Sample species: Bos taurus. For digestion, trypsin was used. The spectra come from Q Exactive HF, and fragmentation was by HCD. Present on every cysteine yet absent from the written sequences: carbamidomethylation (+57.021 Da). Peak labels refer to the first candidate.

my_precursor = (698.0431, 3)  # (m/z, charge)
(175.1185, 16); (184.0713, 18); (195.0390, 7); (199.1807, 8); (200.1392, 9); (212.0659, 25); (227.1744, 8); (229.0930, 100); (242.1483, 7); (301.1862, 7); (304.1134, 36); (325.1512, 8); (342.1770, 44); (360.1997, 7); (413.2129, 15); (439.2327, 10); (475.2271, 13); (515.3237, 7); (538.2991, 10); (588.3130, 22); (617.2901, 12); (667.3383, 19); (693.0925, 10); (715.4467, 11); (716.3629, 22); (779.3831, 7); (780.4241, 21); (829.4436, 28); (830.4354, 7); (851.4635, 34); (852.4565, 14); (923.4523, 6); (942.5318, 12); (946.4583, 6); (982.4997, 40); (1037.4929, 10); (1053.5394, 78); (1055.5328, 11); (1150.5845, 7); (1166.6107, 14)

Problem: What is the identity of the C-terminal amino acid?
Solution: R, that is, arginine.

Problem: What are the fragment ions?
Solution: 175.1185 y1, 360.1997 y3, 475.2271 y4, 588.3130 y5, 716.3629 y6, 829.4436 y7, 923.4523 b9, 942.5318 y8, 1037.4929 b10, 1150.5845 b11

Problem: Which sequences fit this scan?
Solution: IHTATVDNANLLLQIDNAR 99%
Probably mixed in: NNIAMALEVTYR, 2+, precursor 697.86. Ions: 229.0930 b2, 342.1770 b3, 413.2129 b4, 538.2991 y4, 667.3383 y5, 780.4241 y6, 851.4635 y7, 982.4997 y8, 1053.5394 y9